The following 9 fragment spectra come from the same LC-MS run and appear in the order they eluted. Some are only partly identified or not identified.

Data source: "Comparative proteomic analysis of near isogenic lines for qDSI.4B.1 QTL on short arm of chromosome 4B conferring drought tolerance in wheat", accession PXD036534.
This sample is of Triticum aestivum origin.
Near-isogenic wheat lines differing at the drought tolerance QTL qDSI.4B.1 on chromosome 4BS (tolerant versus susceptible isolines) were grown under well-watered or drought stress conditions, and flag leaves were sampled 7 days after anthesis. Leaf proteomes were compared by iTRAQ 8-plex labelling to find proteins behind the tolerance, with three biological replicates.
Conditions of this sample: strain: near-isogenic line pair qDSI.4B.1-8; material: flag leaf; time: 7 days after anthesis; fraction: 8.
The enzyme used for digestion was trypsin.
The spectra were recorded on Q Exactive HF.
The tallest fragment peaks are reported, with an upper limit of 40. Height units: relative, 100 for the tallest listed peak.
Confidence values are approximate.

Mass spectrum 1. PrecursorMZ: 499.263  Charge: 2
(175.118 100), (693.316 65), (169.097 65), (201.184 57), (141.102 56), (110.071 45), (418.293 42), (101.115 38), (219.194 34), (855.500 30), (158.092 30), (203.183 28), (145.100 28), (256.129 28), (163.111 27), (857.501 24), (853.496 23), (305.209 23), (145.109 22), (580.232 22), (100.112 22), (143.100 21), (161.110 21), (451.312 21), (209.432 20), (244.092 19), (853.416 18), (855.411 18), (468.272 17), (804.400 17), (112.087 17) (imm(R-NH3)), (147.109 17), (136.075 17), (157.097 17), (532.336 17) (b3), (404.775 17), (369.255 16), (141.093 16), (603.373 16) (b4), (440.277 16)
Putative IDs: {"(+304.21)-VGAAARC(+45.99)": 0.20, "(+304.21)-LGGC(+45.99)AAR": 0.05}
Another sequence also explains some of the peaks.

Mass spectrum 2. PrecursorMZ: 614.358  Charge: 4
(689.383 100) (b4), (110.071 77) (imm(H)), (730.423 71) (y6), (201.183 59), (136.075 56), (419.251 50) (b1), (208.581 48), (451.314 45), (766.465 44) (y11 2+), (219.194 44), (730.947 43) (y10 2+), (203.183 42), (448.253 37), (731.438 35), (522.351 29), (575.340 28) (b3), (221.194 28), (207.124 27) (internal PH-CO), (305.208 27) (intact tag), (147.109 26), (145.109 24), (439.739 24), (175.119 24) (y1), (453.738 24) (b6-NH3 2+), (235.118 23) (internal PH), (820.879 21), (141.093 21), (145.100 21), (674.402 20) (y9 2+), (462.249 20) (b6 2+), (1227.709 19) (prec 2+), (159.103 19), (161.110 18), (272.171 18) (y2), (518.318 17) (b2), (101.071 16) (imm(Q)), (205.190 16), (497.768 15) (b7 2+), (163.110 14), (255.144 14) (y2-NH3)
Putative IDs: {"(+304.21)-NVGNPHALGQK(+304.21)PLTFPR": 0.99}

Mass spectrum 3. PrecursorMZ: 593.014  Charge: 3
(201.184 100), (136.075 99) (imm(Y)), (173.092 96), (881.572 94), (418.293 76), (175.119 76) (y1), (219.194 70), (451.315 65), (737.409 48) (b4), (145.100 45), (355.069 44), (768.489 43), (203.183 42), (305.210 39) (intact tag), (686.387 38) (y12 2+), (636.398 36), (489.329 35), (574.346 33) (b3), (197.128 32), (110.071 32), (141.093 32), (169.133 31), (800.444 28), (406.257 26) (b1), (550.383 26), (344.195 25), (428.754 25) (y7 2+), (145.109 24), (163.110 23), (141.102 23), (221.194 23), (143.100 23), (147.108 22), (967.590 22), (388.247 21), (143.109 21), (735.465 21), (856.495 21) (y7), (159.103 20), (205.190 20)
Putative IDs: {"(+304.21)-TPAYIAPEVLSRR": 0.75}

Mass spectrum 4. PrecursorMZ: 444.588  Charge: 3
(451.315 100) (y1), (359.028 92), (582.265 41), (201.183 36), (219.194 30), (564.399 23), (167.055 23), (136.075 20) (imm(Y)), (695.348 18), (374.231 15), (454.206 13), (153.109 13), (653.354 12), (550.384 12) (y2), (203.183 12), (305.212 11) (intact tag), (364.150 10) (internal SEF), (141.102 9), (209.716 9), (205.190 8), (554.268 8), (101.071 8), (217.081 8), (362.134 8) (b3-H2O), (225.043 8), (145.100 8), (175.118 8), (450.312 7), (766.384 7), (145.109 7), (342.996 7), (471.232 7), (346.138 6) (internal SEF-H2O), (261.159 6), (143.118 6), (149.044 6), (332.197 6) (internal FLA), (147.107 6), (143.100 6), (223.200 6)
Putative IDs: {"YSEFLAAVK(+304.21)": 0.55}

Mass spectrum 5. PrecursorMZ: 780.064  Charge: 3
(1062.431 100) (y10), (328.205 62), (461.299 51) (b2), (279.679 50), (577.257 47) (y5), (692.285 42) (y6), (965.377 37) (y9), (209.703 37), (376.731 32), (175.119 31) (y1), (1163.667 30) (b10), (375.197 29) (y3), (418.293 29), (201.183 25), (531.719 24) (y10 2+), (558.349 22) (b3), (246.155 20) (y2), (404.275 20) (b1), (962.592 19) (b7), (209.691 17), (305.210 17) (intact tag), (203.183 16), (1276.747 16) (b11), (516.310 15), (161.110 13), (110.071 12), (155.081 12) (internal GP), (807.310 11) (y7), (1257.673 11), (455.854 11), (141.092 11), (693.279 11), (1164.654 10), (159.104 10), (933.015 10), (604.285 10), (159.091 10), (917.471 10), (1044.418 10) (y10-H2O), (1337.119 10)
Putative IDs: {"(+304.21)-VGPPPPLSGGLPGTDN(+0.98)SDEAR": 0.99}

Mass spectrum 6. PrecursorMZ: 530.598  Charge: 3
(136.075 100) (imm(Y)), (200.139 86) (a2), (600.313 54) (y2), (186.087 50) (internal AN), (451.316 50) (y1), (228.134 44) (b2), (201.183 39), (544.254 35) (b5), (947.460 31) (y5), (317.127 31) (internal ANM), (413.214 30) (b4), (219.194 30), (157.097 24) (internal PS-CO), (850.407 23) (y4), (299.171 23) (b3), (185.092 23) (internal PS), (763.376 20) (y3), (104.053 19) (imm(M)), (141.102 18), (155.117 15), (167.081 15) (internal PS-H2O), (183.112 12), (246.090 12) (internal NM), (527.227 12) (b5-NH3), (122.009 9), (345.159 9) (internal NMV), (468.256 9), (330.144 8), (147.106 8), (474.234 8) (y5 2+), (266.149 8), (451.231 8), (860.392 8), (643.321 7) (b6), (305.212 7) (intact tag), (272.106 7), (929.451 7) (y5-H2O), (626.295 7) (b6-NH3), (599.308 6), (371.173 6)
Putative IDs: {"NIANMVPSYC(+45.99)K(+304.21)": 0.99}

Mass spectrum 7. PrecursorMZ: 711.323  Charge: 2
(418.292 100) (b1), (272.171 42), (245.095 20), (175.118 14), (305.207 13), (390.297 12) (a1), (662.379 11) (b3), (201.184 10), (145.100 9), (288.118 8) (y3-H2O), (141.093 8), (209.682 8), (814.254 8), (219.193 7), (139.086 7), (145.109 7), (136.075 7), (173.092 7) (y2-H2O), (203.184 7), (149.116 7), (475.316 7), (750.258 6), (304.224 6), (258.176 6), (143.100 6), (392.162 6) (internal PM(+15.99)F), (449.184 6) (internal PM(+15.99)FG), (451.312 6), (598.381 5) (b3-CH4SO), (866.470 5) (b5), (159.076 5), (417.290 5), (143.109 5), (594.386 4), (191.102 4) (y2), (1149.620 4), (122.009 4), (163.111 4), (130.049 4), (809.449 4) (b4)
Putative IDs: {"(+304.21)-LPM(+15.99)FGC(+45.99)TDAT": 0.98}

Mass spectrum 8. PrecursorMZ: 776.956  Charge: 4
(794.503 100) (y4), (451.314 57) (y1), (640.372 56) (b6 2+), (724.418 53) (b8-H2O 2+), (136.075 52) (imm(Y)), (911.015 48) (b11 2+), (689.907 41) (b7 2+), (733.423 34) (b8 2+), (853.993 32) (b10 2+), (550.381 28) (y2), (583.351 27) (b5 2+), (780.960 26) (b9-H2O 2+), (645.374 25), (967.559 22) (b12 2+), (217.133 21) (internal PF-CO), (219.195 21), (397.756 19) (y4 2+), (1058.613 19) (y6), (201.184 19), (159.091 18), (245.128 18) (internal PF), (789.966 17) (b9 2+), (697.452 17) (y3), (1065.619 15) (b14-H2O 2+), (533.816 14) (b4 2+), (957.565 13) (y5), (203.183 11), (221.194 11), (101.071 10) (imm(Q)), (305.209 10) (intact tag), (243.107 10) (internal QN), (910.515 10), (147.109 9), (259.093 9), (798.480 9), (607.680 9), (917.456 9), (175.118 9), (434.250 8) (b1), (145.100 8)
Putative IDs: {"(+304.21)-EK(+304.21)EAVNVSLQNLLTYPFVK(+304.21)": 0.99}

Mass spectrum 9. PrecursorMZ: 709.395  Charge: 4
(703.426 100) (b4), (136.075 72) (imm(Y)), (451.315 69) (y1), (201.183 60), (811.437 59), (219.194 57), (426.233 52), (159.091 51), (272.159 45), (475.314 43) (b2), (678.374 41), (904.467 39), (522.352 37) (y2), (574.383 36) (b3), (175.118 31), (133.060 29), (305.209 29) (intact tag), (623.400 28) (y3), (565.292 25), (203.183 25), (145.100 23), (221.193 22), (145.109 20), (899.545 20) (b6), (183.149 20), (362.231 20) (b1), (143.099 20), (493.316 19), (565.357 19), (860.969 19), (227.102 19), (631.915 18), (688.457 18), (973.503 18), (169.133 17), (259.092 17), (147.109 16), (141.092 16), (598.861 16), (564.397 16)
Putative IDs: {"(+304.21)-GIVEPVSSTFVNLVNADYTAK(+304.21) via the M+2 peak": 0.85}